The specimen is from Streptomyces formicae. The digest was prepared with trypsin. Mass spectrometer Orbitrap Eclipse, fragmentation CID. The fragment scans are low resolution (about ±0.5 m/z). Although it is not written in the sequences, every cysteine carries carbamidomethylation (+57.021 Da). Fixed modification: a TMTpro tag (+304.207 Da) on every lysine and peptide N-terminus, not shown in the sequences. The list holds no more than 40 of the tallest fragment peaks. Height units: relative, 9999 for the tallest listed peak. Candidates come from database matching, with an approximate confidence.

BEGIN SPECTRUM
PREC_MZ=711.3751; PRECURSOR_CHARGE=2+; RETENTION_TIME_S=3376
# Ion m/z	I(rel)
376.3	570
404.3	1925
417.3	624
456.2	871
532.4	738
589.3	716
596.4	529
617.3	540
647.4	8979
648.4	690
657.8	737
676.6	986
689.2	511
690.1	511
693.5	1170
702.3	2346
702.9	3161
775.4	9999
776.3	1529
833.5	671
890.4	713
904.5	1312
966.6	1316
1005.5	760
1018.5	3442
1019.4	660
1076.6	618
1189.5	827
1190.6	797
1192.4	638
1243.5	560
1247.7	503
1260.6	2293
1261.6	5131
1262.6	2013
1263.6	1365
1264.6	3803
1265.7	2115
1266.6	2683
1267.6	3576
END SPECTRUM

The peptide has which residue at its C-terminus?
That is arginine (R).

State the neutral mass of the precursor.
First m/z − 1.00728, then × 2: 1420.736 Da.

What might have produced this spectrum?
VQDWATANGR - very strong, 99%

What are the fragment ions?
y4 417.3 | y6 589.3 | y7 775.4 | y8 890.4 | y9 1018.5 | b1 404.3 | b2 532.4 | b3 647.4 | b4 833.5 | b5 904.5 | b6 1005.5 | b7 1076.6 | b8 1190.6 | b9 1247.7 | a1 376.3 | p-H2O 2+ 702.3 | b3 13C 648.4 | y7 13C 776.3 | y9 13C 1019.4

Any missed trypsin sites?
Zero.

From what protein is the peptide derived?
chitinase (KY5_0983, A0A291Q2N5), residues 177 to 186.

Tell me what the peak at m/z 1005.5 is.
It is b6 at m/z 1005.5: the first 6 residues (VQDWAT), charge 1+.